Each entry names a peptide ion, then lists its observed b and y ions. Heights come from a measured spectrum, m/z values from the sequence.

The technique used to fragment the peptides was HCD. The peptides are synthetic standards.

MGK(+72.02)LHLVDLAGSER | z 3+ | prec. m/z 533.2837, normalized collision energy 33
	(175.119,414) <y1>
	(189.069,68) <b2>
	(304.162,36) <y2>
	(320.168,154) <b5++>
	(376.710,106) <b6++>
	(389.185,193) <b3>
	(391.194,100) <y3>
	(448.215,1000) <y4>
	(483.758,241) <b8++>
	(519.252,893) <y5>
	(548.791,276) <y10++>
	(605.333,56) <y11++>
	(632.336,511) <y6>
	(639.328,261) <b5>
	(705.391,76) <y12++>
	(733.902,667) <y13++>
	(747.363,716) <y7>
	(752.412,165) <b6>
	(846.432,692) <y8>
	(851.481,70) <b7>
	(959.516,424) <y9>
	(966.508,391) <b8>
	(1079.592,64) <b9>
	(1096.575,214) <y10>
	(1209.659,63) <y11>

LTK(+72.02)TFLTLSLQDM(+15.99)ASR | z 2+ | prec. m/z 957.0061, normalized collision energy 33
	(175.119,413) <y1>
	(215.139,160) <b2>
	(262.151,72) <y2>
	(333.188,128) <y3>
	(415.255,184) <b3>
	(480.223,317) <y4>
	(516.303,229) <b4>
	(595.250,124) <y5>
	(663.371,136) <b5>
	(723.309,221) <y6>
	(836.393,339) <y7>
	(923.425,909) <y8>
	(1036.509,562) <y9>
	(1137.557,1000) <y10>
	(1250.641,588) <y11>
	(1397.709,359) <y12>
	(1498.757,349) <y13>

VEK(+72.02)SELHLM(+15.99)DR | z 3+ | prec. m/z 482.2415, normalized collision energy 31
	(175.119,1000) <y1>
	(215.121,20) <b3++>
	(229.118,330) <b2>
	(275.636,34) <y4++>
	(290.146,20) <y2>
	(344.166,318) <y5++>
	(400.708,181) <y6++>
	(429.234,161) <b3>
	(437.181,518) <y3>
	(508.745,186) <y8++>
	(550.265,486) <y4>
	(608.803,727) <y9++>
	(673.324,166) <y10++>
	(687.324,290) <y5>
	(758.393,18) <b6>
	(800.408,152) <y6>
	(929.451,149) <y7>
	(1016.483,124) <y8>

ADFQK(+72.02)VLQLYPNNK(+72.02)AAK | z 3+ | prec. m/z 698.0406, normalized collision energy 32
	(145.097,3) <y3++>
	(147.113,79) <y1>
	(187.071,32) <b2>
	(218.150,33) <y2>
	(289.187,21) <y3>
	(331.661,14) <b5++>
	(334.140,28) <b3>
	(359.198,12) <y6++>
	(381.195,79) <b6++>
	(407.725,272) <y7++>
	(437.737,38) <b7++>
	(462.198,32) <b4>
	(489.256,20) <y8++>
	(489.303,26) <y4>
	(501.766,4) <b8++>
	(603.346,68) <y5>
	(639.840,4) <b10++>
	(662.314,154) <b5>
	(666.370,1) <y11++>
	(717.389,57) <y6>
	(745.388,4) <b12++>
	(761.383,192) <b6>
	(802.409,7) <b13++>
	(814.442,1000) <y7>
	(874.467,106) <b7>
	(953.525,4) <y15++>
	(973.505,2) <b16++>
	(977.505,147) <y8>
	(1002.525,125) <b8>
	(1090.589,53) <y9>
	(1115.609,46) <b9>
	(1218.648,14) <y10>
	(1278.673,1) <b10>
	(1331.732,3) <y11>

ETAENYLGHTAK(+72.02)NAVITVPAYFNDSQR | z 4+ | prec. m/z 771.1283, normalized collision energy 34
	(175.119,186) <y1>
	(231.098,21) <b2>
	(302.135,19) <b3>
	(303.178,24) <y2>
	(390.210,172) <y3>
	(431.177,16) <b4>
	(505.237,45) <y4>
	(549.254,201) <y9++>
	(594.270,21) <b11++>
	(619.279,125) <y5>
	(708.284,25) <b6>
	(751.350,111) <b13++>
	(766.348,186) <y6>
	(772.722,44) <b21+++>
	(786.868,223) <b14++>
	(846.431,282) <y22+++>
	(929.411,220) <y7>
	(1000.448,202) <y8>
	(1097.501,1000) <y9>
	(1187.533,31) <b11>
	(1196.569,29) <y10>
	(1297.617,37) <y11>
	(1387.649,24) <b12>
	(1501.692,26) <b13>

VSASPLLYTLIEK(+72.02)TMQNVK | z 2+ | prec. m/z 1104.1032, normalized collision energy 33
	(147.113,263) <y1>
	(187.108,336) <b2>
	(246.181,99) <y2>
	(258.145,262) <b3>
	(345.177,286) <b4>
	(360.224,483) <y3>
	(442.230,157) <b5>
	(488.283,374) <y4>
	(555.314,235) <b6>
	(619.323,649) <y5>
	(668.398,80) <b7>
	(720.371,670) <y6>
	(920.487,650) <y7>
	(1049.530,994) <y8>
	(1162.614,922) <y9>
	(1275.698,482) <y10>
	(1376.745,1000) <y11>
	(1539.809,917) <y12>
	(1652.893,333) <y13>
	(1863.030,238) <y15>